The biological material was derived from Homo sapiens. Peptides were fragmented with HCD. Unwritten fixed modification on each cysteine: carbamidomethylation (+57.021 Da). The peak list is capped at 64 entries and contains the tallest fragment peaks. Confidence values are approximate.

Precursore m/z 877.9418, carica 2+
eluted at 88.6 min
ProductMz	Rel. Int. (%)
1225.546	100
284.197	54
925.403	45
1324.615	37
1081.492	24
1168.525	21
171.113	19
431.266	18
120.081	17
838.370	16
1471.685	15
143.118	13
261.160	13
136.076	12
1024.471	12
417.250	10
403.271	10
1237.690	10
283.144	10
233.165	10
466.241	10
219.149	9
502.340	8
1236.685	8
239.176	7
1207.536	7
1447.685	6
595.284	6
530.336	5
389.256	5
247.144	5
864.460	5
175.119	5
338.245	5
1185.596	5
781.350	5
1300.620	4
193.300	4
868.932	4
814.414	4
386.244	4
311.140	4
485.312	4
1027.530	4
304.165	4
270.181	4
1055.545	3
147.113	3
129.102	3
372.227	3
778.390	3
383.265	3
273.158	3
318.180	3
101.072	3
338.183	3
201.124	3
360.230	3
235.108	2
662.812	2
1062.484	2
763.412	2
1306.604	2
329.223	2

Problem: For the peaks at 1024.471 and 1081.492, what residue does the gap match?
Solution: The residue matching the gap of 57.021 is glycine (G), residue mass 57.021.

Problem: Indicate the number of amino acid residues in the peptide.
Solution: 18 residues long.

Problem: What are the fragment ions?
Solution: 120.081 [imm F], 136.076 [imm Y], 143.118 [a2], 171.113 [b2], 219.149 [int FV-CO], 233.165 [int LF-CO], 247.144 [int FV], 261.160 [int LF], 284.197 [b3], 304.165 [int FVG], 338.183 [y2], 360.230 [int LFV], 403.271 [a4], 417.250 [int LFVG], 431.266 [b4], 466.241 [y4], 502.340 [a5], 530.336 [b5], 595.284 [y5], 662.812 [y14 2+], 778.390 [b17-H2O 2+], 781.350 [y7], 838.370 [y8], 868.932 [precursor-H2O 2+], 925.403 [y9], 1024.471 [y10], 1081.492 [y11], 1168.525 [y12], 1207.536 [y13-H2O], 1225.546 [y13], 1306.604 [y14-H2O], 1324.615 [y14], 1471.685 [y15]

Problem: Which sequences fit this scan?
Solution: GILFVGSGVSGGEEGARY
Estimated confidence: 0.99
Alternative assignments: none

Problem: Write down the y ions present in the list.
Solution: y2, y4, y5, y7, y8, y9, y10, y11, y12, y13, y14 and y15.

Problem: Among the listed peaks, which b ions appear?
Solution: b2, b3, b4 and b5.

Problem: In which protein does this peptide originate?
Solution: 6-phosphogluconate dehydrogenase, decarboxylating (PGD, P52209), residues 120 to 137.